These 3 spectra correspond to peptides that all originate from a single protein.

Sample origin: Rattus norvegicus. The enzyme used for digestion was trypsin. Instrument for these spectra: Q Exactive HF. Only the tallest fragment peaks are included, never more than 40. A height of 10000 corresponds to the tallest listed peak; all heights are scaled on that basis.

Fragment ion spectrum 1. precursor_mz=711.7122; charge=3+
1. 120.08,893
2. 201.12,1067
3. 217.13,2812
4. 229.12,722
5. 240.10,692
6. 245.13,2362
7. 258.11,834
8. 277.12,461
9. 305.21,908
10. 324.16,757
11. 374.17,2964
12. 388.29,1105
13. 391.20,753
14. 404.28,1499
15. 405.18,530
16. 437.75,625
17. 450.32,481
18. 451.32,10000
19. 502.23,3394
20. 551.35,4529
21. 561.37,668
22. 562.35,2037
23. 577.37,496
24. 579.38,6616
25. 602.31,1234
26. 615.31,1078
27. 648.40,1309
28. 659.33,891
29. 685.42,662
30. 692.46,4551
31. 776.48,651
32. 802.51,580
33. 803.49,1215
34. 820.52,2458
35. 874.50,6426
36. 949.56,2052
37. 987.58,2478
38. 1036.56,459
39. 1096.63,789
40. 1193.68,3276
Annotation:
m/z 451.32: y1+
m/z 874.50: b5+
m/z 551.35: b2+
m/z 987.58: b6+
m/z 404.28: b1+
m/z 648.40: b3+
m/z 602.31: y2+
m/z 305.21: cleaved tag
m/z 120.08: immonium F
m/z 659.33: y3+
m/z 324.16: internal PPE
Hits: {"[TMTpro]-VFPPEIVEQMGC[Trioxidation]K[TMTpro]": "high"}

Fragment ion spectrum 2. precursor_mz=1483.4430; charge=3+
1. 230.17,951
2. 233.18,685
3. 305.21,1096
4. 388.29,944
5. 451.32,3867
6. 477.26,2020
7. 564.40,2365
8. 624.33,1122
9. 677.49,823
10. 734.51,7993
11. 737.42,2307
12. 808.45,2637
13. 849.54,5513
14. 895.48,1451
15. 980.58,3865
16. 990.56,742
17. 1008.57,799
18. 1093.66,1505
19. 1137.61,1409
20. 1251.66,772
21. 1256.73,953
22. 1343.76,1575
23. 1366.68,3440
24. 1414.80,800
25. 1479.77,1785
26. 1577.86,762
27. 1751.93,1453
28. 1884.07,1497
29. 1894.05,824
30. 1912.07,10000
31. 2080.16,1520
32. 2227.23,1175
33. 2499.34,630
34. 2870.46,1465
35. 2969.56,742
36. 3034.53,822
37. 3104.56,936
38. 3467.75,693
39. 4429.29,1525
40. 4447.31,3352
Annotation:
m/z 1912.07: b12+
m/z 734.51: y4+
m/z 849.54: y5+
m/z 451.32: y1+
m/z 980.58: y6+
m/z 1366.68: b10+
m/z 808.45: b5+
m/z 564.40: y2+
m/z 737.42: b4+
m/z 477.26: b2+
m/z 1479.77: b11+
m/z 1343.76: y9+
m/z 2080.16: b14+
m/z 1093.66: y7+
m/z 1884.07: a12+
m/z 895.48: b6+
m/z 1137.61: b8+
m/z 2227.23: b15+
m/z 624.33: b3+
m/z 305.21: cleaved tag
m/z 1256.73: y8+
m/z 1894.05: b12-H2O+
m/z 677.49: y3+
m/z 3034.53: b22+
m/z 1414.80: y10+
m/z 1008.57: b7+
m/z 1251.66: b9+
m/z 1577.86: y11+
m/z 990.56: b7-H2O+
m/z 2969.56: y21+
m/z 2499.34: b18+
Hits: {"[TMTpro]-GDFLASLENDIK[TMTpro]PAFGTNQEDYASYIMN[Deamidated]GIIK[TMTpro]": "very high"}

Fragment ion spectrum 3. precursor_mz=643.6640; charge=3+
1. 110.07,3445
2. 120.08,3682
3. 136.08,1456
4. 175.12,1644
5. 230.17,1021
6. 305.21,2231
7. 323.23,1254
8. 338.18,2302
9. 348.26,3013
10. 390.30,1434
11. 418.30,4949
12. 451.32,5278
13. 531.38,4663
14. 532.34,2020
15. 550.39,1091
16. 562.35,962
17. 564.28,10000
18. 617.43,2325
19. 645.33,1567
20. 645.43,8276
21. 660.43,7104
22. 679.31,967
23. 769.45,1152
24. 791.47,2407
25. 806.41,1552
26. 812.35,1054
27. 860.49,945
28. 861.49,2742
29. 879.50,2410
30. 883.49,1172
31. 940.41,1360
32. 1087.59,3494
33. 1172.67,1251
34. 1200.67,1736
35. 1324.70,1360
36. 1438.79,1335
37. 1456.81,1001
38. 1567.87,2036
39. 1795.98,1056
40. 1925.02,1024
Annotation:
m/z 564.28: y4+
m/z 660.43: b3+
m/z 418.30: b1+
m/z 531.38: b2+
m/z 791.47: b4+
m/z 338.18: y2+
m/z 305.21: cleaved tag
m/z 175.12: y1+
m/z 136.08: immonium Y
m/z 390.30: a1+
m/z 679.31: y5+
m/z 860.49: b5-H2O+
Hits: {"[TMTpro]-LIEMSLQMDPEYR": "very high"}

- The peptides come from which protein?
  Vesicle-fusing ATPase (Nsf, Q9QUL6).

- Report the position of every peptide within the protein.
  VFPPEIVEQMGCK (239-251), GDFLASLENDIKPAFGTNQEDYASYIMNGIIK (478-509), LIEMSLQMDPEYR (713-725).

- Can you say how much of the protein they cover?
  Sequence coverage is 8% (58 of 744 residues).